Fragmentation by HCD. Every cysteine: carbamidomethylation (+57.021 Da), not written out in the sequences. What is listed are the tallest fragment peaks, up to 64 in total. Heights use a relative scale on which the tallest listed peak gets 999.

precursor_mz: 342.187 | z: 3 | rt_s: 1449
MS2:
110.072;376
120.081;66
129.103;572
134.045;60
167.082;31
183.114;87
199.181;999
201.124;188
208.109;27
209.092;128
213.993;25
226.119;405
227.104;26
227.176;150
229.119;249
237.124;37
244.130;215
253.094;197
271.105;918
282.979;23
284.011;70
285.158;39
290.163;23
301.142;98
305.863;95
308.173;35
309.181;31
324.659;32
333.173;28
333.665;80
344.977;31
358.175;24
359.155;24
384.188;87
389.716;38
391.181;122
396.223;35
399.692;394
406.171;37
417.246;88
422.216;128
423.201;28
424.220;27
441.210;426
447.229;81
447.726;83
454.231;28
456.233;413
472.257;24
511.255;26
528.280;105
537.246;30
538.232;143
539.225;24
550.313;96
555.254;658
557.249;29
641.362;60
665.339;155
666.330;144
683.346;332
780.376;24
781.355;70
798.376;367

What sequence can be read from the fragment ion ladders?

Precursor m/z = 342.187, charge = 3+, neutral mass = 1023.539 Da.

From a start of water plus a proton (19.018), the y ions read from the C-terminal end:
y1 134.045: +115.027 = D
y2 271.105: +137.060 = H
y3 384.188: +113.083 = L/I
y4 441.210: +57.022 = G
y5 555.254: +114.044 = N
y6 683.346: +128.092 = K
y7 798.376: +115.030 = D
Step from the final y ion to the whole peptide (MH+): 226.17 = a mass that would fit L/I + L/I

Start at 1.007 (a proton) and follow the b series from the N-terminus:
b2 227.176: +226.169 = a mass that would fit L/I + L/I
b ion 641.362: +414.186 = a stretch of undetermined residues
Mass difference, last b ion to MH+ minus H2O: 365.17 = a stretch of undetermined residues

Putting the steps together: {226.169}DKNGLHD. This is not a full sequence. Read L as L or I.

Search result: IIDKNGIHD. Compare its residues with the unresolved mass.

- II: calculated 226.168, observed 226.169
The whole peptide comes to 1023.535 Da, against 1023.539 measured.

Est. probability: 0.99
Peak labels: Imm-H 110.072, y1 134.045, a2 199.181, int(ID-CO) 201.124, b2 227.176, int(ID) 229.119, int(DK) 244.130, y2-H2O 253.094, y2 271.105, int(NGI) 285.158, int(GIH) 308.173, y6-H2O^2 333.173, y6-NH3^2 333.665, int(DKN) 358.175, y3 384.188, y7-NH3^2 391.181, y7^2 399.692, int(NGIH) 422.216, y4-H2O 423.201, y4 441.210, y8-H2O^2 447.229, y8^2 456.233, y5-H2O 537.246, y5-NH3 538.232, y5 555.254, b6 641.362, y6-H2O 665.339, y6 683.346, y7-NH3 781.355, y7 798.376